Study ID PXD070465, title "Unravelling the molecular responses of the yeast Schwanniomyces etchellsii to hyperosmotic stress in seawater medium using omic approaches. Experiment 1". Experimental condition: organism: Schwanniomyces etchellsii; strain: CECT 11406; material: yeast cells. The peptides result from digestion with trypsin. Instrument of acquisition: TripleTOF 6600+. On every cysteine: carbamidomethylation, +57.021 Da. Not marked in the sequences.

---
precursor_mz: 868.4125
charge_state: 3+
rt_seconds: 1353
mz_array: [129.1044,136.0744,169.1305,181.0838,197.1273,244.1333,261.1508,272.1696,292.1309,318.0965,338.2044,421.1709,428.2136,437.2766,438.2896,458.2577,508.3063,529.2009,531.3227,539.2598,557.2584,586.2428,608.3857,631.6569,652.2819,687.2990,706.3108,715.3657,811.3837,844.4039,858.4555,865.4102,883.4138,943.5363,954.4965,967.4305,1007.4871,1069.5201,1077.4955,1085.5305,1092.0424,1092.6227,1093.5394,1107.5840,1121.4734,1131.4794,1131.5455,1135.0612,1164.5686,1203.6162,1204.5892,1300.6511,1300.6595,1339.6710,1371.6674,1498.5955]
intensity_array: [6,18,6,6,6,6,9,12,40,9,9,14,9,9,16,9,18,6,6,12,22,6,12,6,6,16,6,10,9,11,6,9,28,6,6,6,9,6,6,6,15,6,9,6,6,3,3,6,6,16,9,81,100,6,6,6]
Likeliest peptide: (ac)-SYQPVSGSEPTGAPPVYEQESVPR - 90%
PTMs: acetylation on the N-terminus | Formula: C114H171N29O41 | Bond coverage: 8 of 23 | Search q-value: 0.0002 | Precursor neutral mass: 2602.216 Da | Residues whose order the peaks leave open: S1-Q3, P4-G12, P15-V16, Q19-V22, P23-R24
Marked peaks:
  136.0744 imm(Y)
  272.1696 y2
  421.1709 b3
  428.2136 internal-PVSGS
  557.2584 internal-PVSGSE
  687.2990 b6-NH3
  715.3657 y6
  844.4039 y7
  1007.4871 y8
  1092.0424 y21++
  1203.6162 y10
  1300.6511 y11
  1371.6674 y12